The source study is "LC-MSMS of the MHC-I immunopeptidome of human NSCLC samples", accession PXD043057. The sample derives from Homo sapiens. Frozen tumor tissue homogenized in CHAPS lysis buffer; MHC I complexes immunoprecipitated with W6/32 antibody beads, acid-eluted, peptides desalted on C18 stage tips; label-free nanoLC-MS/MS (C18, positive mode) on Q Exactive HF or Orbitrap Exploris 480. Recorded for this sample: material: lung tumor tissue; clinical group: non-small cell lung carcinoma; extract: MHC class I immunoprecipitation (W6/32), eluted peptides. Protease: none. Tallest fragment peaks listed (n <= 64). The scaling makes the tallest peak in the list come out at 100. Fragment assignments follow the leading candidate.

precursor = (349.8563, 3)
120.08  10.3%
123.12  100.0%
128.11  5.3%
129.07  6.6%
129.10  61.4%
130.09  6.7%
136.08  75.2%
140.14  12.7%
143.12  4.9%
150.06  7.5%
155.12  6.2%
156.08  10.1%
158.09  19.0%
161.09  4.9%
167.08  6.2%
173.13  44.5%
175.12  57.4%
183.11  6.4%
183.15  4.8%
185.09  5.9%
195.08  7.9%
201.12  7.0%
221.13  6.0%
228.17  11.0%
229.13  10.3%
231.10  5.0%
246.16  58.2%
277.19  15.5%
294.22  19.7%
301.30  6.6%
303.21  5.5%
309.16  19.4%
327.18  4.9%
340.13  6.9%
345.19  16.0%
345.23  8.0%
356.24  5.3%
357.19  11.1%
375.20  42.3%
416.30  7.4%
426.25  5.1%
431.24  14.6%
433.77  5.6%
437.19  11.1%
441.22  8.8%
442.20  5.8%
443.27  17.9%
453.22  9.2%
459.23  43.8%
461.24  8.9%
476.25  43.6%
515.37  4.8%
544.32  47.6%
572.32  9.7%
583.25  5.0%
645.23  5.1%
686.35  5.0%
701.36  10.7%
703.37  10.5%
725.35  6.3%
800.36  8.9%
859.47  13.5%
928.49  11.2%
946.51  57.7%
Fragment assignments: 175.12 [y1 +R], 246.16 [y2 +A], 375.20 [y3 +E], 476.25 [y4 +T], 703.37 [y6 +NI], 859.47 [y7 +R], 946.51 [y8 +S], 345.19 [b3 +TSR], 459.23 [b4 +N], 572.32 [b5 +I], 158.09 [y1-NH3], 229.13 [y2-NH3], 357.19 [y3-H2O], 686.35 [y6-NH3], 327.18 [b3-H2O], 441.22 [b4-H2O], 442.20 [b4-NH3], 161.09 [a2], 431.24 [a4], 544.32 [a5]
Possible sequences:
1) TSRNITEAR - 99%
Chemical formula: C41H74N16O16; Error: +0.2 ppm; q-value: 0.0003; From protein: TIMELESS-interacting protein (TIPIN, Q9BVW5); Position in protein: 293-301; Taxon: Homo sapiens; Precursor neutral mass: 1046.547 Da; Order not shown by the fragments: none